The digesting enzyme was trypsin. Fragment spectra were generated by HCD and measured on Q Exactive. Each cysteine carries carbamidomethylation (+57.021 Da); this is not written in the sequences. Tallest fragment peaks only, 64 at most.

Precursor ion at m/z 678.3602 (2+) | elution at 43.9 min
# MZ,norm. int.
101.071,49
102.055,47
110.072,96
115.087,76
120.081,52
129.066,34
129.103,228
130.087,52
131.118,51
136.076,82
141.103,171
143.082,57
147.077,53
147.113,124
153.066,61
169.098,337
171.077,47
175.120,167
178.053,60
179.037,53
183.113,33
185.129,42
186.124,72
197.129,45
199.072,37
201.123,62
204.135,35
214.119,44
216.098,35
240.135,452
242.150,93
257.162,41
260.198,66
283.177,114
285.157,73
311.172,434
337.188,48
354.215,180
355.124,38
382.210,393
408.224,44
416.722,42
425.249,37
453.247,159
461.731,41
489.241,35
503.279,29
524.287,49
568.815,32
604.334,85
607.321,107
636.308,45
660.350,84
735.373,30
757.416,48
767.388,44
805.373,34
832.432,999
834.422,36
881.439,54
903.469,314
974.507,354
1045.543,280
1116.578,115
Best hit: AAPAAAAPVFAAGDR
ID confidence: 99%
Modified residues: none
Mass error: +4.8 ppm
Intensity explained: 72%
Bond coverage: 10 of 14
Residues the ladder does not order: A11-D14
Peak assignments: y(1) at 175.12; y(5) at 489.24; y(6) at 636.31; y(7) at 735.37; y(8) at 832.43; y(8) 2+ at 416.72; y(9) at 903.47; y(10) at 974.51; y(11) at 1045.54; y(12) at 1116.58; y(13) 2+ at 607.32; b(2) at 143.08; b(3) at 240.14; b(4) at 311.17; b(5) at 382.21; b(6) at 453.25; b(7) at 524.29; a(2) at 115.09; a(4) at 283.18; a(5) at 354.22; a(6) at 425.25; internal-AG-CO at 101.07; internal-AG at 129.07; internal-AP-CO at 141.10; internal-AP at 169.10; internal-PV at 197.13; internal-AAA at 214.12; internal-AAAA at 285.16; imm. F at 120.08